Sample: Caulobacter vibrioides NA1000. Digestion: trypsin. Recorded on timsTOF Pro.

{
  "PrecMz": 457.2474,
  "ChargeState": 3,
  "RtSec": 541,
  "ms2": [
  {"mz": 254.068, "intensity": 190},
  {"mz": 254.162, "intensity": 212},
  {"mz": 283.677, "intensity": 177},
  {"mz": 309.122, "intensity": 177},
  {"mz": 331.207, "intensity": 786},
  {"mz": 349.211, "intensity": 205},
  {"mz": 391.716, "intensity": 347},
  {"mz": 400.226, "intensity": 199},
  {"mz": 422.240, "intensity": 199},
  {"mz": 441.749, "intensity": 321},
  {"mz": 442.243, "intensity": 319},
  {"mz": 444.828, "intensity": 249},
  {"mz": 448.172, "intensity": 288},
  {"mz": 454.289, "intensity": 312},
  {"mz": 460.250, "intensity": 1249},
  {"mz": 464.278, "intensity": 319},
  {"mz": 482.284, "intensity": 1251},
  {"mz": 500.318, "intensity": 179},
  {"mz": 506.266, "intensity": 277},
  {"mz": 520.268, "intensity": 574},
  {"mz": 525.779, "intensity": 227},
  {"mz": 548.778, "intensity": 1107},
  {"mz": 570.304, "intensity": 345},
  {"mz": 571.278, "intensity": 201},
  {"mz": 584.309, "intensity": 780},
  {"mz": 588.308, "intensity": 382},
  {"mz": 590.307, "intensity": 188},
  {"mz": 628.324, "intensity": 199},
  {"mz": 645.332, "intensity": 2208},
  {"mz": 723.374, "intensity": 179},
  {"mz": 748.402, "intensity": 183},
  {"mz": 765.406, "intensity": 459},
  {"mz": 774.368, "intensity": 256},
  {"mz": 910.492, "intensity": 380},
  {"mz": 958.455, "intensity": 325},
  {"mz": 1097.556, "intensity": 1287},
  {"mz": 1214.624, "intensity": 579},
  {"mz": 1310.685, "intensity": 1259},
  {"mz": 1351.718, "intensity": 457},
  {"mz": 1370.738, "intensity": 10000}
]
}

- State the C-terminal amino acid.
  R = arginine.

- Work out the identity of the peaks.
  331.207 y3+ +GVR, 460.250 y4+ +E, 588.308 y5+ +Q, 645.332 y6+ +G, 774.368 y7+ +E, 958.455 y9+ +SP, 391.716 b7++, 910.492 b8+ +Q, 520.268 b9++ +E, 548.778 b10++ +G, 442.243 y4-H2O+, 570.304 y5-H2O+, 571.278 y5-NH3+, 482.284 b4-NH3+, 765.406 b7-NH3+

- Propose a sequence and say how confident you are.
  * RRVSPEGQEGVR - secure, 99%

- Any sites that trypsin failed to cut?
  The missed-cleavage count is 2, with no cut after R1 and R2.

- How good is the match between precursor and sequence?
  With a calculated m/z of 457.2480, the error comes to -1.3 ppm.

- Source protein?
  Methylglutaconyl-CoA hydratase (CCNA_02251, A0A0H3CA75), residues 256 to 267.